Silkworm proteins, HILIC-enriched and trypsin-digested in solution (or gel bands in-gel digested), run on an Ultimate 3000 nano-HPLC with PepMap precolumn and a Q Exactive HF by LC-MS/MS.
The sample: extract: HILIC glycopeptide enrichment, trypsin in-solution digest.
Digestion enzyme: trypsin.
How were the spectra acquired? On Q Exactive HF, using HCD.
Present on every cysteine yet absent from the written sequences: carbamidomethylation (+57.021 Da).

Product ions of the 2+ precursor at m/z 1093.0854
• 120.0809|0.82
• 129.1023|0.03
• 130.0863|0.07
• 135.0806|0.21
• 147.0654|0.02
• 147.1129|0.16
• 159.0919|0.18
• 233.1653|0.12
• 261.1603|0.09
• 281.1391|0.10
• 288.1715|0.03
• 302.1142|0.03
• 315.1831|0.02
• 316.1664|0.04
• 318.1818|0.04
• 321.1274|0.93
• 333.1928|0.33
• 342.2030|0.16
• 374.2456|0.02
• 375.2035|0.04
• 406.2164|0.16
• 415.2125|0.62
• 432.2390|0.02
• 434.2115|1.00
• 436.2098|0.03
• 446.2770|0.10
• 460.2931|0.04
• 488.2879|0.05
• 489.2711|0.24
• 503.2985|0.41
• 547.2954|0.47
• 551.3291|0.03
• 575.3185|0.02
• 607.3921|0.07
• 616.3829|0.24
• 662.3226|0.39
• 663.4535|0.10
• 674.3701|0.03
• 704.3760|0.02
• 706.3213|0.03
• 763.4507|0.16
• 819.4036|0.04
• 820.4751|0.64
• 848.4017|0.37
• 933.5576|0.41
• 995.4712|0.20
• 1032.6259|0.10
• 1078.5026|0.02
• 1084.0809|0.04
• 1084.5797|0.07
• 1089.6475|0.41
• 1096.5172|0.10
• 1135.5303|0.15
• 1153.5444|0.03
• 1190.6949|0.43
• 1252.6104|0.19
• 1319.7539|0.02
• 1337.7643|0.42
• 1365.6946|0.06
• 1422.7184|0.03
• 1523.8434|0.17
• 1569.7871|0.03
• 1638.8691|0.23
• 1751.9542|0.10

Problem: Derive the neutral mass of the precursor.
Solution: It is 2184.156 Da, since (m/z − 1.00728) × 2 gives that value.

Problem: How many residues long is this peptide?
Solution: Length: 18 residues.

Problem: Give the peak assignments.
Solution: imm(F) at 120.0809 | y1-H2O at 129.1023 | y1-NH3 at 130.0863 | y1 at 147.1129 | imm(W) at 159.0919 | int(FI-CO) at 233.1653 | int(FI) at 261.1603 | int(DW) at 302.1142 | y2-H2O at 315.1831 | y2-NH3 at 316.1664 | int(LGF) at 318.1818 | b2 at 321.1274 | y2 at 333.1928 | int(ILD) at 342.2030 | int(FIL) at 374.2456 | int(GFLG) at 375.2035 | a3 at 406.2164 | b3 at 434.2115 | y3 at 446.2770 | int(FILD) at 489.2711 | y4 at 503.2985 | b4 at 547.2954 | y5 at 616.3829 | b5 at 662.3226 | y6 at 763.4507 | y7 at 820.4751 | b6 at 848.4017 | y8 at 933.5576 | b7 at 995.4712 | y9 at 1032.6259 | b8-H2O at 1078.5026 | parent-H2O++ at 1084.0809 | parent-NH3++ at 1084.5797 | y10 at 1089.6475 | b8 at 1096.5172 | b9-H2O at 1135.5303 | b9 at 1153.5444 | y11 at 1190.6949 | b10 at 1252.6104 | y12-H2O at 1319.7539 | y12 at 1337.7643 | b11 at 1365.6946 | b12 at 1422.7184 | y13 at 1523.8434 | b13 at 1569.7871 | y14 at 1638.8691 | y15 at 1751.9542

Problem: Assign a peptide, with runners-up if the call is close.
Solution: [Acetyl]-MFILDWFTGVLGFLGLWK
Probability correct: 99%
Runners-up: nothing close

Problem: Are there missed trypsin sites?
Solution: Zero.

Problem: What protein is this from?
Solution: small monomeric GTPase (101735890, A0A8R1WN97), residues 1 to 18.